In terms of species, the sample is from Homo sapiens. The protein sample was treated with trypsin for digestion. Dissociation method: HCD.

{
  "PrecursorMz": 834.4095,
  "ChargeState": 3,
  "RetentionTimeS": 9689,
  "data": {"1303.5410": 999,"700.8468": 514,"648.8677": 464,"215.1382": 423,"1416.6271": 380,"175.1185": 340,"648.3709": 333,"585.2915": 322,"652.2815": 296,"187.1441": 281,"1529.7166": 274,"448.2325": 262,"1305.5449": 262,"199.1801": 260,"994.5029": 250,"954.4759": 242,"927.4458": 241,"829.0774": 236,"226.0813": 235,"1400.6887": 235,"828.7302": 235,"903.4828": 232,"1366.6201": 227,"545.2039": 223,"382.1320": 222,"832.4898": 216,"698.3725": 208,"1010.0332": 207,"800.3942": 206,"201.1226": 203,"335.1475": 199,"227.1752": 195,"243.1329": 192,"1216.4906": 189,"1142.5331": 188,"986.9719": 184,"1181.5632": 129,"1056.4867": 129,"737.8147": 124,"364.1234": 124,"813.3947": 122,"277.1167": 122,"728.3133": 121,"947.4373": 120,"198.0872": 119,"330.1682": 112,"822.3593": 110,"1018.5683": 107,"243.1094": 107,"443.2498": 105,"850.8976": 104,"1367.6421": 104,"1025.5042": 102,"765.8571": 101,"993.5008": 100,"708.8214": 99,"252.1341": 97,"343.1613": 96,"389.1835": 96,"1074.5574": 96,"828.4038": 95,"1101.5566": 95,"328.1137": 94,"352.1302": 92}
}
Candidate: QNSSLSEIILISC[Carbamidomethyl]ENDLHLC[Carbamidomethyl]R
Confidence in the match: 0.99
Lower-ranked matches: none
Elemental formula: C103H173N31O37S2 | Theoretical neutral mass: 2500.2050 Da | Matched intensity: 39% | Protein match: PAX-interacting protein 1 (PAXIP1, Q6ZW49) | Protein's organism: Homo sapiens | Stretches of unproven order: Q1-N2, S3-I9, S12-C13
Interpreted peaks: 175.1185 = y1 | 226.0813 = b2-NH3 | 243.1094 = b2 | 335.1475 = y2 | 343.1613 = int NDL | 443.2498 = int LSEI | 448.2325 = y3 | 585.2915 = y4 | 652.2815 = y10(2+) | 698.3725 = y5 | 708.8214 = y11(2+) | 728.3133 = b7-H2O | 813.3947 = y6 | 828.4038 = p-H2O(3+) | 828.7302 = p-NH3(3+) | 927.4458 = y7 | 954.4759 = b9-H2O | 1056.4867 = y8 | 1303.5410 = y10 | 1416.6271 = y11 | 1529.7166 = y12